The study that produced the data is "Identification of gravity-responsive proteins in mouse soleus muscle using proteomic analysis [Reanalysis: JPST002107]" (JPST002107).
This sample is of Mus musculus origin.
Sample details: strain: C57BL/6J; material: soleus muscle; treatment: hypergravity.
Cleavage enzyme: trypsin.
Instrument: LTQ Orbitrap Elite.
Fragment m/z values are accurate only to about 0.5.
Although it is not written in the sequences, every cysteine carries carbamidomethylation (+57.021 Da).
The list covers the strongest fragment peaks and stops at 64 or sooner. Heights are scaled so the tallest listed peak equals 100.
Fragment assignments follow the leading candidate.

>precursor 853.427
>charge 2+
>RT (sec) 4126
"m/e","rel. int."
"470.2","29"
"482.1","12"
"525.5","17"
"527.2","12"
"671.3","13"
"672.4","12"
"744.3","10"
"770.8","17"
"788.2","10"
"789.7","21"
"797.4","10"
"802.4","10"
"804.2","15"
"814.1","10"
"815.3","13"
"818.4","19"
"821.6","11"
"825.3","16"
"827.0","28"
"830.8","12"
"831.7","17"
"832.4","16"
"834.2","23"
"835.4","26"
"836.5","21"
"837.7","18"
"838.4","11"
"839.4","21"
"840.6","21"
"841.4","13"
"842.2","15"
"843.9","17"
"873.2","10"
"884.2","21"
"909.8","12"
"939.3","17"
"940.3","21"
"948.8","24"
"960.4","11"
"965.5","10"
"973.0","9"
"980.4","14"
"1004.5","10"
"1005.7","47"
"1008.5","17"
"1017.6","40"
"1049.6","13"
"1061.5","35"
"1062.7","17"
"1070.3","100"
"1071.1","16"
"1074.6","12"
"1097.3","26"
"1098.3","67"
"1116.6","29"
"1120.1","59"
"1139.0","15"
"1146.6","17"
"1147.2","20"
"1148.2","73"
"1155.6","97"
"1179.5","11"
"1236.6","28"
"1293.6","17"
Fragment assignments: no assignments
Best match: no reliable match